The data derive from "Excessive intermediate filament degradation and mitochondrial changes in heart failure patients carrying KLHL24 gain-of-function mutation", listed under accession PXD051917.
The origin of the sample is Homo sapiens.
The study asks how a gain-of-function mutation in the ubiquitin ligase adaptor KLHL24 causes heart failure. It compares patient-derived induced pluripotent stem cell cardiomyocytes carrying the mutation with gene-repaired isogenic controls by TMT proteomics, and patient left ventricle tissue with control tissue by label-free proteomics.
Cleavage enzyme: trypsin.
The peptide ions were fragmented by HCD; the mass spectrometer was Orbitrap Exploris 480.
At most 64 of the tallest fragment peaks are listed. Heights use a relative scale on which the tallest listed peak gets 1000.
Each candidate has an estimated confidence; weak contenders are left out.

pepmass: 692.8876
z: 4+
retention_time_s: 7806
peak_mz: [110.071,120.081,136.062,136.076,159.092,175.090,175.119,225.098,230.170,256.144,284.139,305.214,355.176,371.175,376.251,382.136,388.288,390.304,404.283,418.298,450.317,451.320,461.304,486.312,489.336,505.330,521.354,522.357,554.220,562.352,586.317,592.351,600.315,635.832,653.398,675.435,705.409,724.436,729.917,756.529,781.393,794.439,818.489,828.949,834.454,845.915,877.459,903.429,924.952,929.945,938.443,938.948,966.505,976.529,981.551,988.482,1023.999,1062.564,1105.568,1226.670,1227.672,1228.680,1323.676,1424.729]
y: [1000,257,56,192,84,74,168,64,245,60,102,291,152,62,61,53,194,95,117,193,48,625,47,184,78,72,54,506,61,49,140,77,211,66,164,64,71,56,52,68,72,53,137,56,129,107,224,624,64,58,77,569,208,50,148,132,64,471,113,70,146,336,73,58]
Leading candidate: (tmtpro)-SFK(tmtpro)PDFGAESIYGGFLLGVR
Confidence: very likely, 90%
Chemical formula: C118[13C]14H200N26[15N]4O34 | Theoretical neutral mass: 2767.5194 Da | Mass error: +0.7 ppm | Bond coverage: 7 of 19 | Protein: Coatomer subunit beta' (COPB2, P35606) | Protein's organism: Homo sapiens | Observed mass: 2767.521 Da | Order taken from the database: S1-K3, P4-D5, F6-A8, S10-I11, G13-V19
Peak labels: F immonium (120.081), Y immonium (136.076), y1 (175.119), cleaved tag (305.214), b3^2 (486.312), b5^2 (592.351), b8^2 (729.917), b9^2 (794.439), y8 (818.489), b10-H2O^2 (828.949), y9 (981.551)